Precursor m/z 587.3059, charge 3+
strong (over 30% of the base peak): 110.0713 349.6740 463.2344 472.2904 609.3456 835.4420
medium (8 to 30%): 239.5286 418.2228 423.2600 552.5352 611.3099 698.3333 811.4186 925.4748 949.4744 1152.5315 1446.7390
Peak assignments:
472.2904 y4
609.3456 y5
835.4420 y7
418.2228 y7++
949.4744 y8
698.3333 b6
349.6740 b6++
811.4186 b7
925.4748 b8
463.2344 b8++
110.0713 imm(H)
Top candidate: AFRDHALNPEHPVTR
Posterior probability: 0.90
Other possibilities: none
Modified residues: none | Elemental formula: C77H118N26O22 | Error: +2.5 ppm | Matched intensity: 77% | Bond coverage: 5 of 14 | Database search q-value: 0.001 | Protein: Pyruvate:ferredoxin oxidoreductase (nifJ, A0A4P9C5U9) | Protein positions: 202-216 | Protein's organism: Eubacterium maltosivorans

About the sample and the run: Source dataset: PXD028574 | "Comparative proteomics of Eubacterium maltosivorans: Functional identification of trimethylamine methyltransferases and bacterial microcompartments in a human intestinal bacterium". Sample organism: Eubacterium maltosivorans. Cell pellets were sonicated, reduced (DTT), denatured (urea), alkylated (acrylamide), cleaned up by PAC on speedbeads, trypsin-digested overnight; peptides analysed by nanoLC-MS/MS on an Orbitrap Exploris 480. Sample details: material: cells; medium: basal medium with 2.5 g/L peptone and 2.5 g/L yeast extract; treatment: carnitine; dose: 20 mM; time: late exponential phase. The peptides come from proteins digested with trypsin. Acquisition details: instrument Orbitrap Exploris 480, fragmentation HCD.